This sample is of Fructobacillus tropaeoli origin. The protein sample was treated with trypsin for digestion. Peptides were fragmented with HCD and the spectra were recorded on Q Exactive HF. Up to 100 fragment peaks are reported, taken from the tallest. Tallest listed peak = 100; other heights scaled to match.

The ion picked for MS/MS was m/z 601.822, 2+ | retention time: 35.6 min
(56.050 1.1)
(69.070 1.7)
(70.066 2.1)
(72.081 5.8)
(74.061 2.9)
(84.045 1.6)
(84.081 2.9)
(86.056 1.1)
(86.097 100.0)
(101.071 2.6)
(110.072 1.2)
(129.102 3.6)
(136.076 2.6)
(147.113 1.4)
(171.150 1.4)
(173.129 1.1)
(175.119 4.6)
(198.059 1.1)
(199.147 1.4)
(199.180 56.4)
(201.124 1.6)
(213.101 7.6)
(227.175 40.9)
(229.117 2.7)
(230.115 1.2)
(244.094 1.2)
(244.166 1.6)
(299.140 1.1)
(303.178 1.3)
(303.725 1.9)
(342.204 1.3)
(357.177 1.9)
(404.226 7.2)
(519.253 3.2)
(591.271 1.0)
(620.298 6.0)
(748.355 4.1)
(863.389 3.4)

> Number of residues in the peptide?
Residue count: 10.

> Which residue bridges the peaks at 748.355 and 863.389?
Gap: 115.034 | Match: aspartate (D) | Residue mass: 115.027

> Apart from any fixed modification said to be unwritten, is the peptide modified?
The answer is no.

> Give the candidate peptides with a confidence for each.
ILIDQTDTQR
Probability: 99%

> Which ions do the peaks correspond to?
74.061 is imm. T | 84.045 is imm. Q-NH3 | 86.097 is imm. L/I | 101.071 is imm. Q | 175.119 is y_1 | 199.180 is a_2 | 201.124 is ID-CO internal | 227.175 is b_2 | 229.117 is ID internal | 230.115 is QT internal | 244.094 is DQ internal | 303.178 is y_2 | 342.204 is LID internal | 357.177 is IDQ internal | 404.226 is y_3 | 519.253 is y_4 | 620.298 is y_5 | 748.355 is y_6 | 863.389 is y_7

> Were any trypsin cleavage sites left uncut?
There are none.